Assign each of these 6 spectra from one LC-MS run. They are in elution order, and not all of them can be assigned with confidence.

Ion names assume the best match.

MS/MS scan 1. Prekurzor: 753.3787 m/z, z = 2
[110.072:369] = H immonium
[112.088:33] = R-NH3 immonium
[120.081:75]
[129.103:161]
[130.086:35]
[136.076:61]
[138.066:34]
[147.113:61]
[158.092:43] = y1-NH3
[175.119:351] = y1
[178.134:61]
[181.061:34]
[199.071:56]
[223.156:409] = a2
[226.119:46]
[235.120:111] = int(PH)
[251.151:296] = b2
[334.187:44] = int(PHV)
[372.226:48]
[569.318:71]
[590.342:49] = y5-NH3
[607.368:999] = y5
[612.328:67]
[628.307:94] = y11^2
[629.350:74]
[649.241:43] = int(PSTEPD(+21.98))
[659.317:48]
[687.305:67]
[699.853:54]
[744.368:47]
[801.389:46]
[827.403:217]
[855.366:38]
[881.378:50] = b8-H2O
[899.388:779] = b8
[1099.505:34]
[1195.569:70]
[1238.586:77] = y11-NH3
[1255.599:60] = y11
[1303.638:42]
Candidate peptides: {"HLPSTEPDPHVVR with a sodium ion in place of a proton (+21.982 Da); the site is not settled": "weak"}

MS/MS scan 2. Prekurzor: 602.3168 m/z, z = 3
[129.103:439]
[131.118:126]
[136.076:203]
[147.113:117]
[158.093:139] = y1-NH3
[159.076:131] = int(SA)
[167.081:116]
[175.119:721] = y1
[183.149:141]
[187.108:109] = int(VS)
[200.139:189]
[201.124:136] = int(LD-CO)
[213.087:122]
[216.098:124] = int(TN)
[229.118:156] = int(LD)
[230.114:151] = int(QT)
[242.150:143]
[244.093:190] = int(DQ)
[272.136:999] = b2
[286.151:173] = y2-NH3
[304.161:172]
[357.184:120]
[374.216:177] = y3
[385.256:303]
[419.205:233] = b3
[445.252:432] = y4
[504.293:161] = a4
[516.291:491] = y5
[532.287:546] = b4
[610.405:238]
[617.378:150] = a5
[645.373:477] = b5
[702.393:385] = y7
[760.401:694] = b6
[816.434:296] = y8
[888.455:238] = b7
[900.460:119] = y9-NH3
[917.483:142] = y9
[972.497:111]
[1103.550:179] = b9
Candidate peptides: {"RN(+0.98)FILDQTNVSAAAQR": "strong"}

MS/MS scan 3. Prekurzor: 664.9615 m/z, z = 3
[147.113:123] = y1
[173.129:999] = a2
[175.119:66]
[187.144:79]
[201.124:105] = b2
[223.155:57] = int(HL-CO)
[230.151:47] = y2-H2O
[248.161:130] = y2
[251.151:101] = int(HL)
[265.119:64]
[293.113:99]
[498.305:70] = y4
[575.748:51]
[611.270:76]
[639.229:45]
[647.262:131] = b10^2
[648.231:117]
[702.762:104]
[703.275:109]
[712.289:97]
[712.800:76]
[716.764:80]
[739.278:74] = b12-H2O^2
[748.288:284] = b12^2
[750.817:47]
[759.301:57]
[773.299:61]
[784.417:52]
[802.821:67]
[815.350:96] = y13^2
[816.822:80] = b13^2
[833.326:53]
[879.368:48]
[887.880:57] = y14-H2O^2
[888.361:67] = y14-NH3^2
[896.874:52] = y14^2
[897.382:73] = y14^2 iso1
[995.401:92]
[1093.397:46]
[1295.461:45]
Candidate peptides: {"SIYEYYHALDSDHLTK with a calcium ion in place of two protons (+37.947 Da); the site is not settled": "weak"}

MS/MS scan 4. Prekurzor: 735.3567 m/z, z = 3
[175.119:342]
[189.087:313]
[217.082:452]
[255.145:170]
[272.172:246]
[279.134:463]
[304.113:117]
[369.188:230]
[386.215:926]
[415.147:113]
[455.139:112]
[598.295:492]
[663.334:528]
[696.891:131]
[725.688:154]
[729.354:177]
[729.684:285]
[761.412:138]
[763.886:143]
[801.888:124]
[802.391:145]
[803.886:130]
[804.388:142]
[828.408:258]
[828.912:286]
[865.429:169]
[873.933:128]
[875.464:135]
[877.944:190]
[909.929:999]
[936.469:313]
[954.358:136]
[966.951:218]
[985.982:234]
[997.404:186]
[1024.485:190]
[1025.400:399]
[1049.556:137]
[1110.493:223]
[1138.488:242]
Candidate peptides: not identified

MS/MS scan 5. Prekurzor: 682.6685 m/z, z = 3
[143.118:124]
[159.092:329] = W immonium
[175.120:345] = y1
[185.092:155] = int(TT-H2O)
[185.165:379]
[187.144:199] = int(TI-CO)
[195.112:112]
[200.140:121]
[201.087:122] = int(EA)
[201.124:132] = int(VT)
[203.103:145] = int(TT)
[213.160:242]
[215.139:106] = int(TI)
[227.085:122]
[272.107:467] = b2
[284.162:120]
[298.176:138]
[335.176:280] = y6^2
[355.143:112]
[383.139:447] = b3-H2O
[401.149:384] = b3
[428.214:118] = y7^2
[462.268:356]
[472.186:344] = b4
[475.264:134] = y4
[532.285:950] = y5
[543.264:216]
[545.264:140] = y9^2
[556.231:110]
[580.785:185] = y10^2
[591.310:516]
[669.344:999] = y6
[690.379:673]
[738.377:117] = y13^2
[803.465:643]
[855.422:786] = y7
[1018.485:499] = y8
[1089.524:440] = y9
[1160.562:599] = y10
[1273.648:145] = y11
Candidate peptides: {"C(+39.99)KEAVTTIAAYWHGTQAR": "moderate"}

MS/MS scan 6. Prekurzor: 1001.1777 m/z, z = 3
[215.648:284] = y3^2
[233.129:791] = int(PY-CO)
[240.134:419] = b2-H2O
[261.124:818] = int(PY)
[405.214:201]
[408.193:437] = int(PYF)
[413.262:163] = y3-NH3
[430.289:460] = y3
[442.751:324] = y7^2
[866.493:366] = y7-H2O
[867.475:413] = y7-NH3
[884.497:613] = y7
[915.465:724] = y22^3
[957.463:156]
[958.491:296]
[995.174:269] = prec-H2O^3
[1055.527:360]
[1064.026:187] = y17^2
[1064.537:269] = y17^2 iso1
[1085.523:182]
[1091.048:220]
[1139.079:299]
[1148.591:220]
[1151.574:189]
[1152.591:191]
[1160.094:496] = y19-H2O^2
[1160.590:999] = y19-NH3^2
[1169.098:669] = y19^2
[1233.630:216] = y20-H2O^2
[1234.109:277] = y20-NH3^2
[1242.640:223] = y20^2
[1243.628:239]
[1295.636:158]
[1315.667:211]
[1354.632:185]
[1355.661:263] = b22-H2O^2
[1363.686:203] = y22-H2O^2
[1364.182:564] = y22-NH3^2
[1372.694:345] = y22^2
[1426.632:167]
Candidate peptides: {"EKPYFPIPEEYTFIQNVPLEDRVR with a sodium ion in place of a proton (+21.982 Da); the site is not settled": "weak"}

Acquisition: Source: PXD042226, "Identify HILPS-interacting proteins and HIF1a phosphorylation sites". Sampled organism(s): Homo sapiens. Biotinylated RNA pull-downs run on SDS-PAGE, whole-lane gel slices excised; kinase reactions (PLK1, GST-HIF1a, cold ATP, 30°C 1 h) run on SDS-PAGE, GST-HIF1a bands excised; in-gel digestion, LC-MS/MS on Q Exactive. Recorded for this sample: material: in vitro kinase reaction (recombinant GST-HIF1a); treatment: kinase: PLK1 T210D (active). The digesting enzyme was trypsin. Fragmentation: HCD; instrument: Q Exactive.